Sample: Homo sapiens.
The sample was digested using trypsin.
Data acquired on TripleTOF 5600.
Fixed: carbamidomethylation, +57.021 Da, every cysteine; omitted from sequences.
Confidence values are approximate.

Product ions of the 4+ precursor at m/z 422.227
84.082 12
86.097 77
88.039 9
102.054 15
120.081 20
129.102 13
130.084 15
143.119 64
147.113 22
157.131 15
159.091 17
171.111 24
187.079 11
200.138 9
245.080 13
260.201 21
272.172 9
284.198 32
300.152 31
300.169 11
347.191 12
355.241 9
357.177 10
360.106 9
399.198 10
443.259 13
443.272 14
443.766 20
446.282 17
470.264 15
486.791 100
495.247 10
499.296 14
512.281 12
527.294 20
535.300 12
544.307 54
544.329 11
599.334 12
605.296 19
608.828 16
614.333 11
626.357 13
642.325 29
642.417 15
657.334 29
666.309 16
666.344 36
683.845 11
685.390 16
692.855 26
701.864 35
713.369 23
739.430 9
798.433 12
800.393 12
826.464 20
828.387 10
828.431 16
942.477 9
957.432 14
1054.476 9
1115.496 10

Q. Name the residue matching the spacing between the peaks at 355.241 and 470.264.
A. The residue matching the gap of 115.023 is aspartate (D), residue mass 115.027.

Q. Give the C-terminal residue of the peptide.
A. K, lysine.

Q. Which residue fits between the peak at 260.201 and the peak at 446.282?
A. The separation is 186.081, consistent with tryptophan (W) at residue mass 186.079.

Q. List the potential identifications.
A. {"GILADEDSSRPVWLK": "99%"}

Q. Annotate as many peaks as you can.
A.
84.082 → imm K-NH3
86.097 → imm L/I
130.084 → y1-NH3
143.119 → a2
147.113 → y1
159.091 → imm W
171.111 → b2
245.080 → int(DE)
260.201 → y2
284.198 → b3
355.241 → b4
360.106 → int(DED)
443.272 → y7 2+
446.282 → y3
470.264 → b5
486.791 → y8 2+
535.300 → y9-H2O 2+
544.307 → y9 2+
608.828 → y10 2+
642.417 → y5
657.334 → y11-H2O 2+
666.344 → y11 2+
692.855 → y12-H2O 2+
701.864 → y12 2+

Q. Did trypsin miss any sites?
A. Zero.